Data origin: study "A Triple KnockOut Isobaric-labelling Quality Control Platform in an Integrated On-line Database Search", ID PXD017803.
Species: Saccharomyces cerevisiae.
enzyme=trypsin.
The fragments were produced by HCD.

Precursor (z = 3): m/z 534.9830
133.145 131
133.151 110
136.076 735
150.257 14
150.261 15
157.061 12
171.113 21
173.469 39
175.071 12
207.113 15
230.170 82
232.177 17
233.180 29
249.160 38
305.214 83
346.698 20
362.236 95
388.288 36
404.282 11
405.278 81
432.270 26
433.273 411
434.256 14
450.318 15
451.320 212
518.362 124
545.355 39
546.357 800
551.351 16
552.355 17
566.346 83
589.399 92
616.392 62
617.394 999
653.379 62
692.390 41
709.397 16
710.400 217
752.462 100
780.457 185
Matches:
1. (itraq8)-GALAYIGSDK(itraq8) - 0.99
Chemical formula: C58[13C]14H119N17[15N]2O21
Matched intensity: 85%
Bond coverage: 9 of 9
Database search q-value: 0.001
Protein: External NADH-ubiquinone oxidoreductase 1, mitochondrial (NDE1, P40215)
Location: 495-504
Residues the ladder does not order: none
Peak labels: 617.394 is b4+ | 546.357 is b3+ | 136.076 is Y immonium | 433.273 is b2+ | 710.400 is y4+ | 451.320 is y1+ | 780.457 is b5+ | 518.362 is a3+ | 752.462 is a5+ | 362.236 is b1+ | 589.399 is a4+ | 566.346 is y2+ | 305.214 is cleaved tag | 405.278 is a2+ | 653.379 is y3+ | 692.390 is y4-H2O+ | 171.113 is internal-IG | 346.698 is y4-H2O++